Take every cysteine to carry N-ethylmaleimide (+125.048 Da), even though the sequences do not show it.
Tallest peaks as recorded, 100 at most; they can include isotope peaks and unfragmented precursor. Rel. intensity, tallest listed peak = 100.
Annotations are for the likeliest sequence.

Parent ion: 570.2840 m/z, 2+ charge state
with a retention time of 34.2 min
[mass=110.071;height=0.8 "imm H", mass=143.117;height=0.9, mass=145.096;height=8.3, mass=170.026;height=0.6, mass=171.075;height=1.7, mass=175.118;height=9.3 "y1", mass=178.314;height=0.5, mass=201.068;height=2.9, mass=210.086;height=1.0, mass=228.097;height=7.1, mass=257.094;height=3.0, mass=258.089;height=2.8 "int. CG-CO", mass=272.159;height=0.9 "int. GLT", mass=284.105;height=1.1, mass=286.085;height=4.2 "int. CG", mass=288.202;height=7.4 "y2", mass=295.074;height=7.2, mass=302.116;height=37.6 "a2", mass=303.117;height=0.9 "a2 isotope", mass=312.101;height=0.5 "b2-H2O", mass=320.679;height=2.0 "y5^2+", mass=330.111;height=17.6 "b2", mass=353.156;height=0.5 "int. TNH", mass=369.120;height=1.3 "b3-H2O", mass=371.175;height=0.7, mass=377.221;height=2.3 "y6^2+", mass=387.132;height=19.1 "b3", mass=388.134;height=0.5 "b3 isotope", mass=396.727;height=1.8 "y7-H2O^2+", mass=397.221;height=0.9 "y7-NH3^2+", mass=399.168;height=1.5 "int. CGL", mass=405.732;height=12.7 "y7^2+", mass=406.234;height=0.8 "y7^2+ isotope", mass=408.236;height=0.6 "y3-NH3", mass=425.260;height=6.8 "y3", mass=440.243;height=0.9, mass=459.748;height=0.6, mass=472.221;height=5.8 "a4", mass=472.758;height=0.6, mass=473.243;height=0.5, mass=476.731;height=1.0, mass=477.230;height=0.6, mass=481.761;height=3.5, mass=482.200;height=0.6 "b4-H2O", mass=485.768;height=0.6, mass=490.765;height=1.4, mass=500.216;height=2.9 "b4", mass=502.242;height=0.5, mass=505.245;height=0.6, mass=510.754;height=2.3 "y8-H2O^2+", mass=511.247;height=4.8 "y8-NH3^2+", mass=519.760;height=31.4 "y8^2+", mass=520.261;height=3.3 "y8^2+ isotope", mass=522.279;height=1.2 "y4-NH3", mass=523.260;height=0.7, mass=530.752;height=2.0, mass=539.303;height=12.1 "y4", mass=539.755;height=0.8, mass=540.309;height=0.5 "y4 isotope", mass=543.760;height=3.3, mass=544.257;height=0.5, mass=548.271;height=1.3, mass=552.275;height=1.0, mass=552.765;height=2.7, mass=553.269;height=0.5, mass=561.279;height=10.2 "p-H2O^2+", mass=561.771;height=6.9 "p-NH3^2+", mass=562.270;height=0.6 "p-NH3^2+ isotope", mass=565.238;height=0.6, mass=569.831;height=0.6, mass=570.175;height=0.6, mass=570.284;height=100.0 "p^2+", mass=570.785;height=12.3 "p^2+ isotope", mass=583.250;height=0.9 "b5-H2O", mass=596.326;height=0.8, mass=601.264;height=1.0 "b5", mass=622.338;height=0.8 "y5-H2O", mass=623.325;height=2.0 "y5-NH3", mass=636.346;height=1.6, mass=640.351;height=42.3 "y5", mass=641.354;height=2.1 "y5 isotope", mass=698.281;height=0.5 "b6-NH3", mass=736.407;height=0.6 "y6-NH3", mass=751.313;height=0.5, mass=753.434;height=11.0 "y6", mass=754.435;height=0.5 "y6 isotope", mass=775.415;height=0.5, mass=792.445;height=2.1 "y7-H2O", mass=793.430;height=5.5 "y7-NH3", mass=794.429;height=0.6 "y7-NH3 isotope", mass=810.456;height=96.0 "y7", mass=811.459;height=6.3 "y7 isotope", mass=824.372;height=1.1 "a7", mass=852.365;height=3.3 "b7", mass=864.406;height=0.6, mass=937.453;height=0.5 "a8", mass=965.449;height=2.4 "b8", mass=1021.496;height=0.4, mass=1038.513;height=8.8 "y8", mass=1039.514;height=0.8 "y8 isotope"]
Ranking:
- TCGLTNHIR [near certain, 99%]
Modified residues: only the fixed ones | Chemical formula: C47H78N16O15S | Error: -1.6 ppm | Matched intensity: 89% | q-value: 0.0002 | Neutral mass: 1138.553 Da | Residues the ladder does not order: none

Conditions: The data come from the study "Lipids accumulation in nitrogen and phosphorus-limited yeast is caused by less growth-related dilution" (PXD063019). The study's record names Yarrowia lipolytica and Rhodotorula toruloides. Sample conditions: strain: IFO0880; material: cells; method: label-free data-dependent acquisition, Orbitrap Fusion Lumos. Protein cleavage by trypsin. MS2 fragmentation method: HCD.